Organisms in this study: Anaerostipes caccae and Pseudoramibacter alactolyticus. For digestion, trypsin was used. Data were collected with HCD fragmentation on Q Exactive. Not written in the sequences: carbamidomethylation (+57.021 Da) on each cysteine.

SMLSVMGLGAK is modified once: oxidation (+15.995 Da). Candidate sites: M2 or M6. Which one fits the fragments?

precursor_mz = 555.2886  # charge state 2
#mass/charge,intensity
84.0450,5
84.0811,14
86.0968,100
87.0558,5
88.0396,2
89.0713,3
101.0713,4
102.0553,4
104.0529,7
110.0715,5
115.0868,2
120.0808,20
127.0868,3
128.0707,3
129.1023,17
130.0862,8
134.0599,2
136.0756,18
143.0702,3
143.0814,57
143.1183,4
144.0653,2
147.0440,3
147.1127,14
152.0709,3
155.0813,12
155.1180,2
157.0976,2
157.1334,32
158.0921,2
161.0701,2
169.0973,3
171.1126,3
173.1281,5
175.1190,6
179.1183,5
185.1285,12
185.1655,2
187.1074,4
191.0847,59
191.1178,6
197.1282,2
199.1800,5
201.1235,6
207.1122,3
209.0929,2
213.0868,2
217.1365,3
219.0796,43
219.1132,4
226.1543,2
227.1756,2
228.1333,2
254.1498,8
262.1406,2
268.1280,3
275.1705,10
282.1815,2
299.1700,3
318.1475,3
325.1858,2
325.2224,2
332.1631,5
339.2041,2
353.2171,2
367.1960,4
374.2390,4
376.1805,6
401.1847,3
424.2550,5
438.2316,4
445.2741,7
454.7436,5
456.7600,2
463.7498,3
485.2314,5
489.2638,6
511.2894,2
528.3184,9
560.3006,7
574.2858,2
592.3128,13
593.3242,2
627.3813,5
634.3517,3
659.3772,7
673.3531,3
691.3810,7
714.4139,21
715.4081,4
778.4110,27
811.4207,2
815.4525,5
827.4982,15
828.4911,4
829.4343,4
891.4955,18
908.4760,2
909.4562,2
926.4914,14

What is seen for b2 at 219.0796, y8 at 778.4110 and y9 at 891.4955 fits M6 and does not fit M2. The modification is on M6: SMLSVM(ox)GLGAK.

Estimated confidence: 0.99
Marked peaks: Imm-L/I (86.0968), a2 (191.0847), b2 (219.0796), y8 (778.4110), y8-64 (714.4139), y9 (891.4955), y1-18 (129.1023), y9-64 (827.4982), Imm-K-17 (84.0811), y1 (147.1127), y6 (592.3128), y3 (275.1705), y1-17 (130.0862), Imm-M (104.0529), y7 (691.3810), y5 (445.2741), y2-17 (201.1235), y7-64 (627.3813), b3 (332.1631), b4-18 (401.1847), internal M(ox)GL (318.1475), internal GLGA (299.1700), internal GLG (228.1333)